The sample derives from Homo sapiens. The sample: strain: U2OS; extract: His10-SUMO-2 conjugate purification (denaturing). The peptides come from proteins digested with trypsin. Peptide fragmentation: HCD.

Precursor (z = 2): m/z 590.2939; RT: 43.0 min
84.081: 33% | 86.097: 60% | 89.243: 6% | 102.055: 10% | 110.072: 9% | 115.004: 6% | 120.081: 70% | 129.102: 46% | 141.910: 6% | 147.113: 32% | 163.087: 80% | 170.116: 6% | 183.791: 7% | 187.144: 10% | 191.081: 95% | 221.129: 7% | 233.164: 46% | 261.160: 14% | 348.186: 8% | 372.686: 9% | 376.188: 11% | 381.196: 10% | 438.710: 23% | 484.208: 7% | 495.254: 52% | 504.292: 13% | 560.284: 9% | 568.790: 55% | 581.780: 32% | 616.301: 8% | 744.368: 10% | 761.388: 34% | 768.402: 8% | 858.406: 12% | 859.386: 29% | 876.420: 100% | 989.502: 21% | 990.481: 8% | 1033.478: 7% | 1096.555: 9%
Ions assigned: 147.113 (y1 +K), 261.160 (y2 +N), 348.186 (y3 +S), 504.292 (y4 +R), 761.388 (y6 +QE), 381.196 (y6^2), 876.420 (y7 +D), 438.710 (y7^2), 989.502 (y8 +L), 495.254 (y8^2), 191.081 (b1 +[Carbamyl]-F), 1033.478 (b8), 129.102 (y1-H2O), 616.301 (y5-NH3), 744.368 (y6-NH3), 372.686 (y6-NH3^2), 858.406 (y7-H2O), 859.386 (y7-NH3), 163.087 (a1), 581.780 (precursor-NH3^2), 84.081 (K-NH3 immonium), 86.097 (L/I immonium), 102.055 (E immonium), 120.081 (F immonium)
Call: [Carbamyl]-FLDQERSNK 99%
Formula: C49H78N16O18 | Calculated monoisotopic mass: 1178.5680 Da | Share of listed intensity explained: 79% | Taxon: Homo sapiens | Residues the ladder does not order: Q4-E5